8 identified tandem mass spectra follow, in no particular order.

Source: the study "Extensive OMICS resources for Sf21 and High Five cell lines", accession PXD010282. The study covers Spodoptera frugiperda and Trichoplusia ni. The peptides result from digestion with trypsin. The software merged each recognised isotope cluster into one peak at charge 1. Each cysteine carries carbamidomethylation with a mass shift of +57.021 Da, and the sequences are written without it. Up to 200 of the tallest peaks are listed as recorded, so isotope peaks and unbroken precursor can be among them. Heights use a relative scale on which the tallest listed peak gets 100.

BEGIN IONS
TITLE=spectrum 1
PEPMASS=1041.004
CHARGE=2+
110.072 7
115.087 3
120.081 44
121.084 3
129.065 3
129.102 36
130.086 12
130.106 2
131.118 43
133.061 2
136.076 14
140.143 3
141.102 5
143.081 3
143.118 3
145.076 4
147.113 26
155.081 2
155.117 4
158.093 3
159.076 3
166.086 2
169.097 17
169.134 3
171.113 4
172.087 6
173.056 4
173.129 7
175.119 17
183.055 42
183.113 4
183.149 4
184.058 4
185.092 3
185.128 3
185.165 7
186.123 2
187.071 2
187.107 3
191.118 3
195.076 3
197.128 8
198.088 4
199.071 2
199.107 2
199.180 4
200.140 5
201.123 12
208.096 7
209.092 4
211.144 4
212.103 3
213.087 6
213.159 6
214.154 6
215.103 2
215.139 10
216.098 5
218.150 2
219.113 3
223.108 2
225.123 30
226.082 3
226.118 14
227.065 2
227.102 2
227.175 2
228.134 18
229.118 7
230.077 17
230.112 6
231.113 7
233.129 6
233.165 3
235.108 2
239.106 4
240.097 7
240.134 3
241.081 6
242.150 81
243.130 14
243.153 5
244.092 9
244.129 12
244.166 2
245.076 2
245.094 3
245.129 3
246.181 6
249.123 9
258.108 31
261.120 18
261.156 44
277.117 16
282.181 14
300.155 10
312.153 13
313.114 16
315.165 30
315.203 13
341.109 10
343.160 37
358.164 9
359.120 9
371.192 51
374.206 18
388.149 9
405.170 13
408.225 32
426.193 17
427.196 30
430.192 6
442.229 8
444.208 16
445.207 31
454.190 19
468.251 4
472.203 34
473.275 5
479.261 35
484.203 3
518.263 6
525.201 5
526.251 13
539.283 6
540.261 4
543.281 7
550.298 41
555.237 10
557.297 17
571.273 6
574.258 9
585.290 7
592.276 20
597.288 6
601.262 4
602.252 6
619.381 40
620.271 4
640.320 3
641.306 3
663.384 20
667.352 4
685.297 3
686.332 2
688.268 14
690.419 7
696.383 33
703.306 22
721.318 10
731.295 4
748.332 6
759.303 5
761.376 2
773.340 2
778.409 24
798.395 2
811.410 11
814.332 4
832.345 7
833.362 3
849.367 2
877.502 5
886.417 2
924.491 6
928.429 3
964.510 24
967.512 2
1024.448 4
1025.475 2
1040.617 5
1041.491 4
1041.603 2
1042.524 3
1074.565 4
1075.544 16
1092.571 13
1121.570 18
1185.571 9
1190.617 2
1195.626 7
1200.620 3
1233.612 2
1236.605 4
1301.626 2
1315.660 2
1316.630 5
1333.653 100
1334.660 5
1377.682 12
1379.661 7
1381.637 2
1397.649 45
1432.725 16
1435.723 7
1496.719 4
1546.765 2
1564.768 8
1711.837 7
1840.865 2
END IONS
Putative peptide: IEDGGIVPDNM(ox)IDFFNLR
How sure: confident, 99%
PTMs: oxidation on M11
Precursor neutral mass: 2079.993 Da
Peaks accounted for: imm. F 120.081, imm. F 13C 121.084, y1-17 158.093, y1 175.119, a2 215.139, b2-18 225.123, b3 358.164, a5 444.208, b5-18 454.190, b5 472.203, a6 557.297, b6 585.290, y5 696.383, y6 811.410, y7 924.491, y9-64 1121.570, y9 1185.571, y10-64 1236.605, y11-64 1333.653, y11-64 13C 1334.660, y11 1397.649, y12-64 1432.725, y12 1496.719

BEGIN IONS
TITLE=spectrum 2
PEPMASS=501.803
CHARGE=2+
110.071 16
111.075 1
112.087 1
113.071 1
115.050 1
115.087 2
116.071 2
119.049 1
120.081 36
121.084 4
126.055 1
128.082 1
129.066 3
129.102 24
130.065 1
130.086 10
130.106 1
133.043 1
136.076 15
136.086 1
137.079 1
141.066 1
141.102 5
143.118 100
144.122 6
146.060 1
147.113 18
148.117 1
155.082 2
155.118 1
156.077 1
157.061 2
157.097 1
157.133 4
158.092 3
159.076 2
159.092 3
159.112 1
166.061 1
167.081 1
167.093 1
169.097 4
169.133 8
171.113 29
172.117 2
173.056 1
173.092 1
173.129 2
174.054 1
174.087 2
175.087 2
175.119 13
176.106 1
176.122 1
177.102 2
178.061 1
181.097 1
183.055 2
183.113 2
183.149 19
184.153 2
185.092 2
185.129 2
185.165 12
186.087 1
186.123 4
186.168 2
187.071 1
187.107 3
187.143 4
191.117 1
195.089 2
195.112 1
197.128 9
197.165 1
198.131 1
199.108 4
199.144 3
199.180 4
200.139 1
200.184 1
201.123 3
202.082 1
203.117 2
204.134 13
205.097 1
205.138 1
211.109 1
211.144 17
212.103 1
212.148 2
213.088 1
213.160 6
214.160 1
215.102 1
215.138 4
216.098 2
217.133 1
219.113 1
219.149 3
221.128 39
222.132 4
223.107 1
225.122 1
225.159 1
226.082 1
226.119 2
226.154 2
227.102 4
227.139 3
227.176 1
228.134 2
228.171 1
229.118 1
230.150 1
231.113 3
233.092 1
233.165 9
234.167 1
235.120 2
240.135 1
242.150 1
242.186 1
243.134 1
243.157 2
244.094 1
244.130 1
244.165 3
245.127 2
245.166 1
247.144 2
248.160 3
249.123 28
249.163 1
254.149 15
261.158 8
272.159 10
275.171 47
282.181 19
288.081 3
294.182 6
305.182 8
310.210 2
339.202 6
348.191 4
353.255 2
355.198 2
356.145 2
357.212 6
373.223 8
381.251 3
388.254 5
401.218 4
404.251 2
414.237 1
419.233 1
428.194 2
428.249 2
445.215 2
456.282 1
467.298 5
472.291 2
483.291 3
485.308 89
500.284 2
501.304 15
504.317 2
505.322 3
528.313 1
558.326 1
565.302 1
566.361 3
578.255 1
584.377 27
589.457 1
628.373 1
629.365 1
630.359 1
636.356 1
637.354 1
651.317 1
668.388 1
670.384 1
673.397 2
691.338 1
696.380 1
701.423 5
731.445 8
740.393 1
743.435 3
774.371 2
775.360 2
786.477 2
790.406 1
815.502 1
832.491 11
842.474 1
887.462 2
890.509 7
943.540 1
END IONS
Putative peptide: GITFVPIAGK
How sure: confident, 99%
PTMs: none
Precursor neutral mass: 1001.591 Da
Peaks accounted for: imm. F 120.081, imm. F 13C 121.084, internal AG 129.066, y1-18 129.102, y1-17 130.086, y1-18 13C 130.106, a2 143.118, a2 13C 144.122, y1 147.113, y1 13C 148.117, internal IA-28 157.133, internal VP-28 169.133, b2 171.113, b2 13C 172.117, internal PI-28 183.149, internal PI-28 13C 184.153, internal IA 185.129, y2-18 186.123, y2-17 187.107, internal IT-28 187.143, internal VP 197.128, internal VP 13C 198.131, y2 204.134, y2 13C 205.138, internal PI 211.144, internal PI 13C 212.148, internal IT 215.138, internal FV-28 219.149, internal TF-28 221.128, internal TF-28 13C 222.132, internal TF-18 231.113, internal IAG 242.150, y5^2+ 243.157, a3 244.165, internal FV 247.144, internal TF 249.123, b3-18 254.149, b3 272.159, y3 275.171, internal PIA 282.181, internal VPI 310.210, internal PIAG 339.202, internal TFV 348.191, internal VPIA 381.251, y4 388.254, b4-18 401.218, b4 419.233, y5 485.308, y6 584.377, y7 731.445, y8 832.491

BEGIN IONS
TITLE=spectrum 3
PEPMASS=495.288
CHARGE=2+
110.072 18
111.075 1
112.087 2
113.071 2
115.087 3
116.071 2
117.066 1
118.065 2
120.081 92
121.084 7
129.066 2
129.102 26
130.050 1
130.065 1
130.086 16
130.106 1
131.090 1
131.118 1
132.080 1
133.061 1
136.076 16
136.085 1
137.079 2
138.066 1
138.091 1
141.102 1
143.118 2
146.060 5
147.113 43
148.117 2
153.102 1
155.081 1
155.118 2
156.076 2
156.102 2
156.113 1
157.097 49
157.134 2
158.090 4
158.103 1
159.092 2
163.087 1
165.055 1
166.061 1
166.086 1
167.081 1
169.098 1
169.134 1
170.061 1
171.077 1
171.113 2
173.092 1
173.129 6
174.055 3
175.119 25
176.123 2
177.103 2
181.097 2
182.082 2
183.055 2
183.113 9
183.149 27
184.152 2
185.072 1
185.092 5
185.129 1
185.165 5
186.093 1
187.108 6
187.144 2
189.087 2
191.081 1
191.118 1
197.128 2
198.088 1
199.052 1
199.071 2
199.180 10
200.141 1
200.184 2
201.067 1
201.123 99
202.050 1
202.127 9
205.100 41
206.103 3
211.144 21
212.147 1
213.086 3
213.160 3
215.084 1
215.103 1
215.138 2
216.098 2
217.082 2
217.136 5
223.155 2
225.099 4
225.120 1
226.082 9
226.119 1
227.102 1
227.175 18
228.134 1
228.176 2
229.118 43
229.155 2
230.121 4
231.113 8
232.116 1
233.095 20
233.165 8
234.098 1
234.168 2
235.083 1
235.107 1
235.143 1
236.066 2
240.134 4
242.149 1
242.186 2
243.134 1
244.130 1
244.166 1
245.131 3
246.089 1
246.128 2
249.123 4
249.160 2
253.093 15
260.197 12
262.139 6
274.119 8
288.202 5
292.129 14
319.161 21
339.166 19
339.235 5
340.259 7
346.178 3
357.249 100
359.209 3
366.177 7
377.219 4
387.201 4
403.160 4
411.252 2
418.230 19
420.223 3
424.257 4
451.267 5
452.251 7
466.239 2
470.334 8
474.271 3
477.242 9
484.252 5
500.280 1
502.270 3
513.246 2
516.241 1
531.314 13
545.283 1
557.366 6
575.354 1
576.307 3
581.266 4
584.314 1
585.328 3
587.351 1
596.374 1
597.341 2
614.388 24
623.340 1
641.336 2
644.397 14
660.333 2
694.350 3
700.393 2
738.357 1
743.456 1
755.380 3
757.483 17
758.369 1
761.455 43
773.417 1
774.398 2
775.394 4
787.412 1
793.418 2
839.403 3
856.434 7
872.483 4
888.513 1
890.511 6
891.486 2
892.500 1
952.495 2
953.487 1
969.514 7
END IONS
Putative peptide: VEFGSLPIK
How sure: confident, 99%
PTMs: none
Precursor neutral mass: 988.561 Da
Peaks accounted for: imm. F 120.081, imm. F 13C 121.084, y1-18 129.102, y1-17 130.086, y1-17 13C 131.090, y1 147.113, y1 13C 148.117, internal LP-28 183.149, internal LP-28 13C 184.152, a2 201.123, a2 13C 202.127, internal LP 211.144, internal LP 13C 212.147, b2 229.118, b2 13C 230.121, y2-18 242.186, y2 260.197, internal FGS-18 274.119, internal FGS 292.129, y3 357.249, y4 470.334, y5 557.366, y6-18 596.374, y6 614.388, y7 761.455, y8-18 872.483

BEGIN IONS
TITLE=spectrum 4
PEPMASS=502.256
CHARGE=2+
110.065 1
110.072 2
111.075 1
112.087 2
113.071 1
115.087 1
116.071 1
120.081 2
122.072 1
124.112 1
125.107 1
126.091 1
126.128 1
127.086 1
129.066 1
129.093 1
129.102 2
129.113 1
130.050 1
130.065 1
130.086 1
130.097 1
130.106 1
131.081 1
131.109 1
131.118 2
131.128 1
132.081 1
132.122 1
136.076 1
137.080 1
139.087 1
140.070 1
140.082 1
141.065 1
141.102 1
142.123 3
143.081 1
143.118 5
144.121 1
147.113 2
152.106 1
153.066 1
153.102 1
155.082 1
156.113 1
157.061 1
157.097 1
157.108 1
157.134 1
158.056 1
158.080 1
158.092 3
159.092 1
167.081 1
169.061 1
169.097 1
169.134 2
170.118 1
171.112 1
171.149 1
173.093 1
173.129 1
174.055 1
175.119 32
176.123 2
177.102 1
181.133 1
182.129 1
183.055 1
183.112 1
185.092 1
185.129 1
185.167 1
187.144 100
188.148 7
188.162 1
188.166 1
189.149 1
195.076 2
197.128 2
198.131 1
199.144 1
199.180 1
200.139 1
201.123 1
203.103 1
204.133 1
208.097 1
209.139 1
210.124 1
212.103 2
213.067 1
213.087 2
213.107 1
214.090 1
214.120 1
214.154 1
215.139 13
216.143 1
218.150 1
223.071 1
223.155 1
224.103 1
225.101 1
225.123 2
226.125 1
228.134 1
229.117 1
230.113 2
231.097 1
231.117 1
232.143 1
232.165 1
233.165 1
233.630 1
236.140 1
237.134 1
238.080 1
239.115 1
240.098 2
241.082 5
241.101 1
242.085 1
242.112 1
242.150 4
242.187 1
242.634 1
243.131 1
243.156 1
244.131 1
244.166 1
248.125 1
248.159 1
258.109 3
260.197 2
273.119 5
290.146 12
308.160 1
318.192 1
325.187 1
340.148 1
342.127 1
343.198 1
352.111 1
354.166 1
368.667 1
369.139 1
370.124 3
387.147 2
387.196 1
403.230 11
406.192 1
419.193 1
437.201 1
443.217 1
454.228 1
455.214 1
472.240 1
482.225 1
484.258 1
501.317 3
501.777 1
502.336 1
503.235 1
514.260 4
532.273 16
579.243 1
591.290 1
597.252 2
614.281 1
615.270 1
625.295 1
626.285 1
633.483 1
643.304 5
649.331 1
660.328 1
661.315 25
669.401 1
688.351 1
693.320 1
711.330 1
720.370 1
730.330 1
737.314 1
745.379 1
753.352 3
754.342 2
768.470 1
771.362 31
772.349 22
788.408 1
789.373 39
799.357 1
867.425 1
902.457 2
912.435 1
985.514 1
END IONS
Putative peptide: TLQEEIDR
How sure: confident, 99%
PTMs: none
Precursor neutral mass: 1002.497 Da
Peaks accounted for: imm. R-17 112.087, imm. R 129.113, y1-18 157.108, y1-17 158.092, y1 175.119, y1 13C 176.123, a2 187.144, a2 13C 188.148, a2 13C2 189.149, b2-18 197.128, b2-18 13C 198.131, internal ID-28 201.123, internal LQ-28 214.154, b2 215.139, b2 13C 216.143, internal ID 229.117, internal QE-28 230.113, internal QE-28 13C 231.117, internal QE-18 240.098, internal QE-18 13C 241.101, internal LQ 242.150, internal QE 258.109, y2-17 273.119, y2 290.146, b3-18 325.187, b3 343.198, y3 403.230, y7-17^2+ 443.217, b4-18 454.228, b4-17 455.214, b4 472.240, y4-18 514.260, y4 532.273, y5-18 643.304, y5 661.315, y6-18 771.362, y6-17 772.349, y6 789.373, y7 902.457

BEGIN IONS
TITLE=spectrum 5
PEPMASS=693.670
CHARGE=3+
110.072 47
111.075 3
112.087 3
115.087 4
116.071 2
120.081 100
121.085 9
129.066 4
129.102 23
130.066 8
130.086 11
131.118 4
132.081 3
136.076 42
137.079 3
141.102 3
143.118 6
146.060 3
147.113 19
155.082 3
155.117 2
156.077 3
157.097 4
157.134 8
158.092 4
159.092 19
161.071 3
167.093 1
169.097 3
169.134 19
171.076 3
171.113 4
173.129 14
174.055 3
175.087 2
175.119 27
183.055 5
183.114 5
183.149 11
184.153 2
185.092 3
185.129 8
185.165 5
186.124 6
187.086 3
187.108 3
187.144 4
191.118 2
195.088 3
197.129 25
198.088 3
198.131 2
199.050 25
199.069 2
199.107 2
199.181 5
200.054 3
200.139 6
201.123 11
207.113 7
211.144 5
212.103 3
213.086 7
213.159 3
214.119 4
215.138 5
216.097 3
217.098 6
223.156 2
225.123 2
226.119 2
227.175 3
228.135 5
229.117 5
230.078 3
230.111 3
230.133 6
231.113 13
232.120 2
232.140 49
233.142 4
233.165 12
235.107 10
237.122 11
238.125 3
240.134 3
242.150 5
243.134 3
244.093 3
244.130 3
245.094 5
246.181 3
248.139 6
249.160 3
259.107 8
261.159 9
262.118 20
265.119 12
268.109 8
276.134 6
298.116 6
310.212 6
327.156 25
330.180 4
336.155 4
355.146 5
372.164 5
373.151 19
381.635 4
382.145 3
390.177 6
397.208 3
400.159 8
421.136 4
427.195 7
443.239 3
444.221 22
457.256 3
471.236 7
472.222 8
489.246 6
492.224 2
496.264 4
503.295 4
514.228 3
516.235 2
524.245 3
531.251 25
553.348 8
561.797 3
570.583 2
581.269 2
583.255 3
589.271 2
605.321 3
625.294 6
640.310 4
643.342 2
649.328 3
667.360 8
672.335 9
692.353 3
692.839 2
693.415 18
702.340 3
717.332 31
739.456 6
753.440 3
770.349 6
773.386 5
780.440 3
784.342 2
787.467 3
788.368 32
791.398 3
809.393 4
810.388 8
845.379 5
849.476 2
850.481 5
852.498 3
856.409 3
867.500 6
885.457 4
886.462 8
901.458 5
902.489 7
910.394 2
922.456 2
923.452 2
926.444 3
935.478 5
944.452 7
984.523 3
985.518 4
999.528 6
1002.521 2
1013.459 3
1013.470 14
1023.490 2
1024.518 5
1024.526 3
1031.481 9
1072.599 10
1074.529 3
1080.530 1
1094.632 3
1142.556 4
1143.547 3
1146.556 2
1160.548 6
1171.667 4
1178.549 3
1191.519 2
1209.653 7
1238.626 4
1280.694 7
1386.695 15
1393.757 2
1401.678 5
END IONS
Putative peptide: SLEGHTYGVSFLAWSPDGR
How sure: confident, 99%
PTMs: none
Precursor neutral mass: 2077.988 Da
Peaks accounted for: imm. H 110.072, imm. H 13C 111.075, imm. R-17 112.087, imm. F 120.081, imm. F 13C 121.085, internal GV-28 129.102, imm. Y 136.076, imm. Y 13C 137.079, internal GV 157.097, internal LA-28 157.134, y1-17 158.092, imm. W 159.092, internal GH-28 167.093, internal VS-18 169.097, a2 173.129, y1 175.119, b2-18 183.114, internal SP 185.092, internal LA 185.129, internal VS 187.108, internal GH 195.088, b2 201.123, internal SF-28 207.113, internal PD 213.086, internal LE-28 215.138, internal SF-18 217.098, internal LE-18 225.123, internal GVS-18 226.119, y2 232.140, y2 13C 233.142, internal FL-28 233.165, internal SF 235.107, internal TY-28 237.122, internal TY-28 13C 238.125, internal LE 243.134, internal GVS 244.130, internal FL 261.159, internal TY 265.119, y4-17 427.195, y4 444.221, y5-17 514.228, b5 524.245, y5 531.251, b6 625.294, y6 717.332, b7-18 770.349, b15-18^2+ 809.393, b8 845.379, y8 901.458, b9-18 926.444, b9 944.452, b10-18 1013.470, b10 1031.481, b11-18 1160.548, b11 1178.549

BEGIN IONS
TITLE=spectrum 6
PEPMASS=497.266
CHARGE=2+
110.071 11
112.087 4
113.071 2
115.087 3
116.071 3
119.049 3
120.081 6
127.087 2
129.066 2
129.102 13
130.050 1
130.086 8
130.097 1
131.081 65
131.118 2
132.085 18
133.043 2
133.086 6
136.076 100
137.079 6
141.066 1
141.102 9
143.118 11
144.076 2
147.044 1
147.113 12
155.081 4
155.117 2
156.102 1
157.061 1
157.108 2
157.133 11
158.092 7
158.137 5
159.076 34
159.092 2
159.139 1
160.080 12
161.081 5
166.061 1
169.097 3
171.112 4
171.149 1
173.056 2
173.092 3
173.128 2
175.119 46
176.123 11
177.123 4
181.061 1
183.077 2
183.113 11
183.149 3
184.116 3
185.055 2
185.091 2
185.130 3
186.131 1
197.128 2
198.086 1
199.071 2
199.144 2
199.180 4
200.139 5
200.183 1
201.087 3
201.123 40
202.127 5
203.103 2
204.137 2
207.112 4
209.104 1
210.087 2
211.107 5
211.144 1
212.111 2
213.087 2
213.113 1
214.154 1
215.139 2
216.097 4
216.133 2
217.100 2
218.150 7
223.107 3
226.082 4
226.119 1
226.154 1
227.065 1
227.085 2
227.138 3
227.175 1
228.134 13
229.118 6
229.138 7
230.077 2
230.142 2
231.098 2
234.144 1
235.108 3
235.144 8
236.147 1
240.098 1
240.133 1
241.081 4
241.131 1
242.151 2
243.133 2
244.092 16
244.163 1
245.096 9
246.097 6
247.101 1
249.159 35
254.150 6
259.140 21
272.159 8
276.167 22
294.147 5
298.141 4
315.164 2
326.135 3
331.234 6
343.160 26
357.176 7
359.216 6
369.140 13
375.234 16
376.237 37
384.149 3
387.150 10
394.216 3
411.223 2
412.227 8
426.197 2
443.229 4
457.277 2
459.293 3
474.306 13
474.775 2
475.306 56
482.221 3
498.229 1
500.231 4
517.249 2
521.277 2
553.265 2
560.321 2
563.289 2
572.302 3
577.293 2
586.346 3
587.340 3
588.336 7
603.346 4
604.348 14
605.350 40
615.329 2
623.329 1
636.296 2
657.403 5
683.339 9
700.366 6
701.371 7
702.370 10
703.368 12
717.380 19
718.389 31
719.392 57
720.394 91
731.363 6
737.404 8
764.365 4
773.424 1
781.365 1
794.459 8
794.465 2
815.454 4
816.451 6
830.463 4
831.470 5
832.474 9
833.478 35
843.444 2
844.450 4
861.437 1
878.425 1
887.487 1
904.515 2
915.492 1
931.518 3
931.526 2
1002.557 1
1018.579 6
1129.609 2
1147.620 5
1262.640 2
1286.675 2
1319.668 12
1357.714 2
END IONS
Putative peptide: YIEEQLAK
How sure: confident, 99%
PTMs: none
Precursor neutral mass: 992.517 Da
Peaks accounted for: y1-18 129.102, y1-17 130.086, imm. Y 136.076, imm. Y 13C 137.079, y1 147.113, y2-18 200.139, y2-17 201.123, y2-17 13C 202.127, y2 218.150, a2 249.159, y3 331.234, internal EEQ-18 369.140, internal EEQ 387.150, y4 459.293, y5 588.336, y6 717.380, y7 830.463

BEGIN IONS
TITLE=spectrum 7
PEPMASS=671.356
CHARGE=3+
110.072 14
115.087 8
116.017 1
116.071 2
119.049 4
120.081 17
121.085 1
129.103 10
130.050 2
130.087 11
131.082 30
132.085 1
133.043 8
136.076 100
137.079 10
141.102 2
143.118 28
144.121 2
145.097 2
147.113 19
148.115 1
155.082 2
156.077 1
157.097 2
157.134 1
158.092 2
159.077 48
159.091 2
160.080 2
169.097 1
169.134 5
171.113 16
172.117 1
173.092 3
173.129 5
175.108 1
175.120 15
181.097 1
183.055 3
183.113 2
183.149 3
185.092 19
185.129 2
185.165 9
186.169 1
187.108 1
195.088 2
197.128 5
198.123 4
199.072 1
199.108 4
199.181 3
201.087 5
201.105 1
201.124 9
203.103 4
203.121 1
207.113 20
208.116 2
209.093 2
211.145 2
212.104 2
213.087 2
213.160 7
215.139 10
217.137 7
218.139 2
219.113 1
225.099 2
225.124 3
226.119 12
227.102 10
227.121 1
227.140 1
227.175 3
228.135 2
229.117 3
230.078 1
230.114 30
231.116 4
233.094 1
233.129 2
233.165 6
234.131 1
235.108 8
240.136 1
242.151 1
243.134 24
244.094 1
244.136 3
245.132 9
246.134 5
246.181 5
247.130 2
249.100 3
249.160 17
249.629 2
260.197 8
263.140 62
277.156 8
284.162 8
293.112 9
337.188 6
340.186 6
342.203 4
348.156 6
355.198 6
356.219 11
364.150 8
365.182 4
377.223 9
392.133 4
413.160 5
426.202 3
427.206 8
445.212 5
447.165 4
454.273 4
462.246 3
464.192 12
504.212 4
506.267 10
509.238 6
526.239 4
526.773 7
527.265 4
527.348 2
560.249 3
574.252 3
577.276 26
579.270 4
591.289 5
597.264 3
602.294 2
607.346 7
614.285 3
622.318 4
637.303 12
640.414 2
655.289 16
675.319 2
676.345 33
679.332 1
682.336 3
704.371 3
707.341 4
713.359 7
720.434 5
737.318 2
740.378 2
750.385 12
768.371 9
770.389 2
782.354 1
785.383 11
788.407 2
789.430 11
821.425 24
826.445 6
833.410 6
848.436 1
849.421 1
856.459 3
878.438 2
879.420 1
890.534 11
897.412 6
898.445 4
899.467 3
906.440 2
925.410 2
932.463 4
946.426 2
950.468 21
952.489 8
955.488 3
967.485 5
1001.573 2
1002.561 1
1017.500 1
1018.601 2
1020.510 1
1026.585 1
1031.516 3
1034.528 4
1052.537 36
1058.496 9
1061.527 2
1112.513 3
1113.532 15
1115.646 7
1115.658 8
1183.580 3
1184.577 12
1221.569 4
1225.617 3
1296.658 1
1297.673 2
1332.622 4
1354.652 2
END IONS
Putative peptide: HGM(ox)ALELEPQGLLFAEIK
How sure: probable, 90%
PTMs: oxidation on M3
Precursor neutral mass: 2011.046 Da
Peaks accounted for: imm. H 110.072, imm. F 120.081, imm. F 13C 121.085, y1-18 129.103, y1-17 130.087, y1 147.113, y1 13C 148.115, b2 195.088, y2 260.197, b4 413.160, b5-64 462.246, b6-64 591.289, y5 607.346, b6 655.289, b7-64 704.371, y6 720.434, a7 740.378, b7 768.371, b8-64 833.410, y8 890.534, b8 897.412, y9-17 1001.573, y9 1018.601, y10 1115.646

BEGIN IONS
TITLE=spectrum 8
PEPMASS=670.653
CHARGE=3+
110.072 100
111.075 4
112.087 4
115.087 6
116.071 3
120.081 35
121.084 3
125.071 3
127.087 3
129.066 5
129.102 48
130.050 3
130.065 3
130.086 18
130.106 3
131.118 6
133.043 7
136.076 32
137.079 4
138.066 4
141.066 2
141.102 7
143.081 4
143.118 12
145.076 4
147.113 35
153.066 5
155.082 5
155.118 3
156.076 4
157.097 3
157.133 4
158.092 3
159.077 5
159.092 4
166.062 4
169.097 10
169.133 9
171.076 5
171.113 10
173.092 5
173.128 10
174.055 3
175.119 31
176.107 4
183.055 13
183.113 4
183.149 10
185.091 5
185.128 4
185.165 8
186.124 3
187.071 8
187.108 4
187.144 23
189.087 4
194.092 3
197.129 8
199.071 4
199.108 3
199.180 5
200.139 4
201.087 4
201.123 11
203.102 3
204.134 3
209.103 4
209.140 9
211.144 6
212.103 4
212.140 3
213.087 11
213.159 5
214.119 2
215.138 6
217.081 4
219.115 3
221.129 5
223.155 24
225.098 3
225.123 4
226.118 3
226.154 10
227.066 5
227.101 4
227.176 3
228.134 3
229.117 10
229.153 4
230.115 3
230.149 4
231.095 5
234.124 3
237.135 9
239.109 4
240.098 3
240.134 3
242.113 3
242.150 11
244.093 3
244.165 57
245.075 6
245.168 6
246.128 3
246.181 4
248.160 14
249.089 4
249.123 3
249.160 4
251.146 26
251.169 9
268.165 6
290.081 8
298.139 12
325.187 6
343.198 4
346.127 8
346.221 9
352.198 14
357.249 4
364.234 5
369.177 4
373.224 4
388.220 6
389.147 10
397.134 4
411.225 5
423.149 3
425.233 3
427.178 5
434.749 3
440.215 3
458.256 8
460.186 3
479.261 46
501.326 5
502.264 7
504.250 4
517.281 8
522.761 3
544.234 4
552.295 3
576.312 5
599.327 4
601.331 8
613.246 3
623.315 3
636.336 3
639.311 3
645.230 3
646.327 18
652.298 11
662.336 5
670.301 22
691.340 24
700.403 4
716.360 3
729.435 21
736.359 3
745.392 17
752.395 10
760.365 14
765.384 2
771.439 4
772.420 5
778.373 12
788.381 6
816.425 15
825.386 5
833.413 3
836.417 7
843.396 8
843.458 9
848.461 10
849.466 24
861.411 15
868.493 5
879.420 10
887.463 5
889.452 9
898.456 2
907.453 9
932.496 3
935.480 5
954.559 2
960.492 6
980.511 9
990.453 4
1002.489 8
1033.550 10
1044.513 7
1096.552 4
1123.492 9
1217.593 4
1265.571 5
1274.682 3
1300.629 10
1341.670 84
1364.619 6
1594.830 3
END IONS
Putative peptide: HILDPDSTEDAAVECIPK
How sure: confident, 99%
PTMs: only the fixed ones
Precursor neutral mass: 2008.937 Da
Peaks accounted for: imm. H 110.072, imm. H 13C 111.075, y1-18 129.102, y1-17 130.086, imm. C(cam) 133.043, y1 147.113, a2 223.155, y2-18 226.154, b4^2+ 240.134, internal AAV 242.150, y2 244.165, y2 13C 245.168, b2 251.146, internal TED 346.127, b3-18 346.221, y3 357.249, b3 364.234, internal VEC 389.147, b8^2+ 440.215, internal AVEC 460.186, b4 479.261, y4 517.281, b5 576.312, y5 646.327, b6 691.340, y6 745.392, b7-18 760.365, b7 778.373, y7 816.425, b8-18 861.411, b8 879.420, y8 887.463, b9-18 990.453, y9 1002.489, b10 1123.492, b12 1265.571, b13 1364.619